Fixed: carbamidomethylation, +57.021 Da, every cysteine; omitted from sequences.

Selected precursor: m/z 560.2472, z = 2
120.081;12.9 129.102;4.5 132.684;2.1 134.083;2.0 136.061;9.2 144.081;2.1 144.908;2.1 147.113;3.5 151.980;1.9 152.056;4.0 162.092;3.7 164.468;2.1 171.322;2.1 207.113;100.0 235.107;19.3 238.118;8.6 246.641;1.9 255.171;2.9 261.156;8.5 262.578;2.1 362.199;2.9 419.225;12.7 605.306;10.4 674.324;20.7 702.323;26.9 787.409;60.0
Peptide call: SFLS(+79.97)WGTNK [99%]
Elemental formula: C48H71N12O17P
Monoisotopic mass: 1118.4798 Da
Precursor mass error: +0.1 ppm
Backbone bonds with an ion: 6 of 8
Peak annotations:
120.081;12.9[immonium F] 129.102;4.5[y(1)-H2O] 132.684;2.1[none] 134.083;2.0[none] 136.061;9.2[none] 144.081;2.1[none] 144.908;2.1[none] 147.113;3.5[y(1)] 151.980;1.9[none] 152.056;4.0[none] 162.092;3.7[none] 164.468;2.1[none] 171.322;2.1[none] 207.113;100.0[a(2)] 235.107;19.3[b(2)] 238.118;8.6[none] 246.641;1.9[none] 255.171;2.9[none] 261.156;8.5[y(2)] 262.578;2.1[none] 362.199;2.9[y(3)] 419.225;12.7[y(4)] 605.306;10.4[y(5)] 674.324;20.7[y(6)-H3PO4] 702.323;26.9[none] 787.409;60.0[y(7)-H3PO4]

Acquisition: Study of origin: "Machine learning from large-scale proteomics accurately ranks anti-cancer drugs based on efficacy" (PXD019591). Sample species: Homo sapiens. The sample: material: cancer cell line. Digestion was done with trypsin. Spectra were acquired on Q Exactive Plus.